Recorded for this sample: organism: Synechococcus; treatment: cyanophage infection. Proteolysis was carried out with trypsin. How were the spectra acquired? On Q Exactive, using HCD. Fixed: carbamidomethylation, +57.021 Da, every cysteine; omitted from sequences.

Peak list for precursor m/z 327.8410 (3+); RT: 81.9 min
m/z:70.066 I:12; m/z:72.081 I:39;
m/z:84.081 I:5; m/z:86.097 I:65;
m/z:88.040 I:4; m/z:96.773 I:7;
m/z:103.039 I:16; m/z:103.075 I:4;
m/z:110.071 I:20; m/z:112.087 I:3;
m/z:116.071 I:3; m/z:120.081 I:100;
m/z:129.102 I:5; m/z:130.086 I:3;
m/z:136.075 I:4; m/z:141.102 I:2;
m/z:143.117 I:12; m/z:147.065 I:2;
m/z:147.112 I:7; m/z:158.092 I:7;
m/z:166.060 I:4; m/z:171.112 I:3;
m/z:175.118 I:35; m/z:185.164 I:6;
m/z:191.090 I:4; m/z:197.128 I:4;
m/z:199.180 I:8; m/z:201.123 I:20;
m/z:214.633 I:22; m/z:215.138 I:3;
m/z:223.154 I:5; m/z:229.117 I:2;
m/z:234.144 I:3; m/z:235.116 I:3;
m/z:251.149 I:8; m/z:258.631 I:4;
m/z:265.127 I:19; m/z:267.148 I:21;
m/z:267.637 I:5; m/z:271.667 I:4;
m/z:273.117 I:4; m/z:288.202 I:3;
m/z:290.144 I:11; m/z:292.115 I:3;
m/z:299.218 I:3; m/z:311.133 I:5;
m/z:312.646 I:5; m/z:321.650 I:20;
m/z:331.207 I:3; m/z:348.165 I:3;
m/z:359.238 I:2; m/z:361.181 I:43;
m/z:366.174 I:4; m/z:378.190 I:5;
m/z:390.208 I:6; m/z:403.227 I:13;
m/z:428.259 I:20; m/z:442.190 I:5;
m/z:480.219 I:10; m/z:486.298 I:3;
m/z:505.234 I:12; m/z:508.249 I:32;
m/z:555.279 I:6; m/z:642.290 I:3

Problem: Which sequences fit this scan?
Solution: HIDNVLDR
ID confidence: firm, 99%

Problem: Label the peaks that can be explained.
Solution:
72.081  imm(V)
86.097  imm(L/I)
88.040  imm(D)
110.071  imm(H)
112.087  imm(R-NH3)
158.092  y1-NH3
175.118  y1
223.154  a2
251.149  b2
273.117  y2-NH3
290.144  y2
348.165  b3-H2O
366.174  b3
403.227  y3
480.219  b4

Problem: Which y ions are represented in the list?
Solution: y1, y2 and y3.